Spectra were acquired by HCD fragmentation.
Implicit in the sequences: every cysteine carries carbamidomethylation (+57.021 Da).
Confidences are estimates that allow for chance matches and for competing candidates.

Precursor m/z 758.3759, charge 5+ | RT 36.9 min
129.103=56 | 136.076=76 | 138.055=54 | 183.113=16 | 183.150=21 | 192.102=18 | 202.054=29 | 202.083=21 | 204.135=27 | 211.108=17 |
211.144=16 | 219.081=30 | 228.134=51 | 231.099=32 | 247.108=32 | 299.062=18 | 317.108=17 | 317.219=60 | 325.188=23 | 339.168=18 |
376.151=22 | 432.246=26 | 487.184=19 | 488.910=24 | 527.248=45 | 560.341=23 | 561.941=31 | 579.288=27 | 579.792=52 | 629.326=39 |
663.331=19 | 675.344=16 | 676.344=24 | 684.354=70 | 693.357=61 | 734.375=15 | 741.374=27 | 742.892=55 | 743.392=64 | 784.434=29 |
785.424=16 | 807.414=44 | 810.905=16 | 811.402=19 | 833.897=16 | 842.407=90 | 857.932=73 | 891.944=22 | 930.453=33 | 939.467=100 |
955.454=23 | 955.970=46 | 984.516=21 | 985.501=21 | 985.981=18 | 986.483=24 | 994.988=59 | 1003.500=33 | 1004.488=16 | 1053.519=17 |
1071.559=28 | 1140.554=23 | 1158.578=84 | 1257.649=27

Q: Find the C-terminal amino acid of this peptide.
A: It is lysine (K).

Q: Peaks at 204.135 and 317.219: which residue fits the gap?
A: Between the peaks lies a gap of 113.084, matching leucine or isoleucine (L/I), for which the residue mass is 113.084.

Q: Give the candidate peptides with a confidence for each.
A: AM(+15.99)KPINDNKEPLNSDVQYTEVQVSSAESHKDLGK
Confidence in the match: 99%
Other possibilities: none

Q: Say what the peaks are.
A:
| m/z | ion |
|---|---|
| 129.103 | y1-18 |
| 136.076 | Y immonium |
| 183.150 | internal-PI-28 |
| 202.083 | internal-NS |
| 204.135 | y2 |
| 211.144 | internal-PI |
| 219.081 | b2 |
| 228.134 | internal-IN |
| 231.099 | internal-TE |
| 317.108 | internal-NSD |
| 317.219 | y3 |
| 325.188 | internal-PIN |
| 432.246 | y4 |
| 527.248 | internal-PLNSD |
| 560.341 | y5 |
| 561.941 | b15(3+) |
| 579.288 | b10(2+) |
| 579.792 | y11(2+) |
| 629.326 | y12(2+) |
| 675.344 | b12-18(2+) |
| 684.354 | b12(2+) |
| 693.357 | y13(2+) |
| 734.375 | y14-17(2+) |
| 741.374 | b13(2+) |
| 742.892 | y14(2+) |
| 743.392 | y14(2+) M+1 |
| 784.434 | y7 |
| 807.414 | y15(2+) |
| 833.897 | b15-17(2+) |
| 842.407 | b15(2+) |
| 857.932 | y16(2+) |
| 891.944 | b16(2+) |
| 939.467 | y17(2+) |
| 955.970 | b17(2+) |
| 984.516 | y9 |
| 994.988 | y18-17(2+) |
| 1003.500 | y18(2+) |
| 1158.578 | y11 |
| 1257.649 | y12 |

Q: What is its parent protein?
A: Platelet endothelial cell adhesion molecule (PECAM1, P16284), residues 673 to 706.